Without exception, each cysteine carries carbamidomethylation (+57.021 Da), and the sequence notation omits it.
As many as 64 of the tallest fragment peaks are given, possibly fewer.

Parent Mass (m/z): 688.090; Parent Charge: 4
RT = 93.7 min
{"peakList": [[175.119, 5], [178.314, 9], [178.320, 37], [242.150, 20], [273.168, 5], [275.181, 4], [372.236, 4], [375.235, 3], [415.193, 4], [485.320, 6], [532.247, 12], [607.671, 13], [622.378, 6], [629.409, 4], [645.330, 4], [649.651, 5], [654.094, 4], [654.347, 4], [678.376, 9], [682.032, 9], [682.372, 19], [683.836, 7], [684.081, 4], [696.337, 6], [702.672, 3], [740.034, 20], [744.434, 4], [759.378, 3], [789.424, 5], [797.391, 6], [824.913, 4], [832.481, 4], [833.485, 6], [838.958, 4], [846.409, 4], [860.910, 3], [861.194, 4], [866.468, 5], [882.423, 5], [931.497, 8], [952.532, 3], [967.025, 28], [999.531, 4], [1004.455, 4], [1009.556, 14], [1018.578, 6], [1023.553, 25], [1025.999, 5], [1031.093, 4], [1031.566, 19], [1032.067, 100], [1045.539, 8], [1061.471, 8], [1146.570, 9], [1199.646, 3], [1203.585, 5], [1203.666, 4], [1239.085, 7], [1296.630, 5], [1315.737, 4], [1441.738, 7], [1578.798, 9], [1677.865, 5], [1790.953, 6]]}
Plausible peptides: {"RTLIQDHIDHCLEDTVSALGNGER": "99%"}
Mods: only the fixed ones
Elemental formula: C113H185N37O41S
Backbone bonds with an ion: 12 of 23
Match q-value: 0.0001
Observed mass: 2748.331 Da
Fragment ions: y1 175.119; c2 275.181; y5 532.247; c5 629.409; y6 645.330; b16+++ 649.651; precursor-NH3++++ 683.836; precursor-NH3++++ isotope 684.081; b19+++ 740.034; c6 744.434; c13++ 824.913; c14++ 882.423; c17++ 1025.999; z19++ 1061.471; c20++ 1146.570; c21++ 1203.585; c23++ 1296.630

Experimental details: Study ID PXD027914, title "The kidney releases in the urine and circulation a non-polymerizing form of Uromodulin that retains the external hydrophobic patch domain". Sample details: organism: Homo sapiens; method: Orbitrap Fusion Lumos, trypsin digest, EThcD. Proteolysis was carried out with trypsin. The method of fragmentation was EThcD.